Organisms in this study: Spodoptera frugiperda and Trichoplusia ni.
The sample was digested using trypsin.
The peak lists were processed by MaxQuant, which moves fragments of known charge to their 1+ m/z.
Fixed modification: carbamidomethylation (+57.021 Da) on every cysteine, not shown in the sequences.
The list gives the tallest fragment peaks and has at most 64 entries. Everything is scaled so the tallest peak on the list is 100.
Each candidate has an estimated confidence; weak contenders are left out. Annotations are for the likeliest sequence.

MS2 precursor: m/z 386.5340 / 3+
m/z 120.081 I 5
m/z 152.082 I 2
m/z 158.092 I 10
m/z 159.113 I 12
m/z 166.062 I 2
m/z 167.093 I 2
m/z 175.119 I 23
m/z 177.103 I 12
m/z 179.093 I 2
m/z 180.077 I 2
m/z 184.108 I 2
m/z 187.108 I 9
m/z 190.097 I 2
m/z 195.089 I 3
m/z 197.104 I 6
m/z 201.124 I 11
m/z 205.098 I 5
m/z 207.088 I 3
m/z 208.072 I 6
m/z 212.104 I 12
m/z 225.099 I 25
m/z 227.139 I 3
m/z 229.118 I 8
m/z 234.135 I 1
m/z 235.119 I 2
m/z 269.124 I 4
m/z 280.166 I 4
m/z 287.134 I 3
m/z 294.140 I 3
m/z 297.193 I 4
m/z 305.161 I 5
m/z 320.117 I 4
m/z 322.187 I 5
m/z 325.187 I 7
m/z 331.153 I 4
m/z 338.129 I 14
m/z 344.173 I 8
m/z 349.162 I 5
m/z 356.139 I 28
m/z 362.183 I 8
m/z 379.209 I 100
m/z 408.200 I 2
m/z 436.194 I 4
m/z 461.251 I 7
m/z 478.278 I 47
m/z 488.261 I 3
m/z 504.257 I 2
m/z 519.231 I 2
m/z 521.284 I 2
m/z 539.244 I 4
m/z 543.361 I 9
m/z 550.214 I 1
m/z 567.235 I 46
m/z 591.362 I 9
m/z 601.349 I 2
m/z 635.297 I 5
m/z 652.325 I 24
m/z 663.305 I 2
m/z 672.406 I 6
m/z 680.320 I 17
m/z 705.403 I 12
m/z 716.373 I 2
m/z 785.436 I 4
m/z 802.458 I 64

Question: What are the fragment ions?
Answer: 175.119: y1+, 322.187: y2+, 379.209: y3+, 478.278: y4+, 591.362: y5+, 705.403: y6+, 802.458: y7+, 356.139: b3+, 567.235: b5+, 680.320: b6+, 158.092: y1-NH3+, 305.161: y2-NH3+, 362.183: y3-NH3+, 461.251: y4-NH3+, 785.436: y7-NH3+, 338.129: b3-H2O+, 550.214: b5-NH3+, 539.244: a5+, 652.325: a6+, 177.103: int. GF-CO, 184.108: int. PN-CO, 197.104: int. SH-CO, 205.098: int. GF, 207.088: int. SH-H2O, 212.104: int. PN, 225.099: int. SH, 235.119: int. HP, 325.187: int. PNI, 349.162: int. HPN, 436.194: int. SHPN, 120.081: imm F

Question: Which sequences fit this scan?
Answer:
1. MSHPNIVGFR 99%

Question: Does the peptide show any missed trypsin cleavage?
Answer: No, none.

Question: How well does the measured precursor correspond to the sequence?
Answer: Theoretical m/z = 386.5343, thus error = -0.8 ppm.